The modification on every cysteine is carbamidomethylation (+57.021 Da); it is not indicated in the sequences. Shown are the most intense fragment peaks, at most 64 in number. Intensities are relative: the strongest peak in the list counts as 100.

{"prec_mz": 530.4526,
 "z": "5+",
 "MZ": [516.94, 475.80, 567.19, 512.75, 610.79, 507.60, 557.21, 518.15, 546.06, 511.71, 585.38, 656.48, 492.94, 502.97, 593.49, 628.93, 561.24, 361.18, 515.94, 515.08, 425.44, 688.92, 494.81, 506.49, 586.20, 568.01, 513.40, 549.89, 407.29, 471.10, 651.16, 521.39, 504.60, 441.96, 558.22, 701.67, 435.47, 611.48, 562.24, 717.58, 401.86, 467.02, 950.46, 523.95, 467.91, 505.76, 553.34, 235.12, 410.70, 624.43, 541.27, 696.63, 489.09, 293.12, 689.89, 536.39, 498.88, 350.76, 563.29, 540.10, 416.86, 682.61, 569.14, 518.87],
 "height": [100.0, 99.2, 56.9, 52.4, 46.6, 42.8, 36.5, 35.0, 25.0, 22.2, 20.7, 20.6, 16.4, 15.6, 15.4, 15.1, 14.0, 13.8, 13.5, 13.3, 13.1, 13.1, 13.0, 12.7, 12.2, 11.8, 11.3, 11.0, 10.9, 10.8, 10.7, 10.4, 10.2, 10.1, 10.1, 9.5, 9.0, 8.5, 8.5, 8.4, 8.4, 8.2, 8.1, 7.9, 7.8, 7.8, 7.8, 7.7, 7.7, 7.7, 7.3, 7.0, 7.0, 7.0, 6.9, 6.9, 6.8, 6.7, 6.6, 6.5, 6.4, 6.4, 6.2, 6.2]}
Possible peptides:
1) HAAPAHPHGHPHGQHEPPGHHYSR | 0.70
2) something unlisted | 0.30
Interpreted peaks: 475.80 -> y8^2+, 567.19 -> b16^3+ or b6-H2O, 610.79 -> y16^3+, 546.06 -> y14^3+, 585.38 -> b6, 656.48 -> y17^3+, 425.44 -> y3, 688.92 -> y18^3+, 407.29 -> y3-H2O, 701.67 -> y12^2+, 950.46 -> y8, 624.43 -> b12^2+, 293.12 -> b6^2+

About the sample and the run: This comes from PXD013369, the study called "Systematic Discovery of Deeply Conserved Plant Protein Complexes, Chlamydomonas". Sample source (organism): Chlamydomonas reinhardtii. Digestion: trypsin. MS2 resolution: low (0.5 m/z tolerance).